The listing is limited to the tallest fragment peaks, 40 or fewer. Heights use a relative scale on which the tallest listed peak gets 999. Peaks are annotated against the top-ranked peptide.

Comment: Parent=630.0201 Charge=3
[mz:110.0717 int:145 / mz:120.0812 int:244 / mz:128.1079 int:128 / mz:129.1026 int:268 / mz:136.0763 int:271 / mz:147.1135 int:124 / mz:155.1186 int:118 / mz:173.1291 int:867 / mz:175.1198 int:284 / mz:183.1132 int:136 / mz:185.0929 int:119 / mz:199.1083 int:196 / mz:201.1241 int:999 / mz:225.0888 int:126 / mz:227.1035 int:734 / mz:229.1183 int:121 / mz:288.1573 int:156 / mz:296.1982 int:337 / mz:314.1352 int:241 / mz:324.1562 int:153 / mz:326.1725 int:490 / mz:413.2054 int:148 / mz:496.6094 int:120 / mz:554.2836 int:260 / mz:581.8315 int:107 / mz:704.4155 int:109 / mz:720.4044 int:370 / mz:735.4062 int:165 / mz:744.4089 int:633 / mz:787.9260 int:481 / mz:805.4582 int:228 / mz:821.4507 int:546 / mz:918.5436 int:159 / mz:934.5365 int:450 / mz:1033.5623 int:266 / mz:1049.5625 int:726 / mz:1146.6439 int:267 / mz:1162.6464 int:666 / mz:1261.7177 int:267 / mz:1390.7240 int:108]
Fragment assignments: none made
Call: unknown
Neutral mass: 1887.038 Da

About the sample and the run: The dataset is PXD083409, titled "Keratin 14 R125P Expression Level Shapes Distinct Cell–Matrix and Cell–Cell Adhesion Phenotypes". The material is from Homo sapiens. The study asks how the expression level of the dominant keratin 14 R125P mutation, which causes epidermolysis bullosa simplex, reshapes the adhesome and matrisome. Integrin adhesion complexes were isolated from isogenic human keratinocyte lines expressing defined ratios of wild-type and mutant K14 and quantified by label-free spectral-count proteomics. Sample details: material: integrin adhesion complexes from keratinocytes; time: 72 h culture; extract: DTBP-crosslinked integrin adhesion complex isolation, in-gel trypsin digestion. Proteins were digested with trypsin. The measurements were made on Q Exactive HF.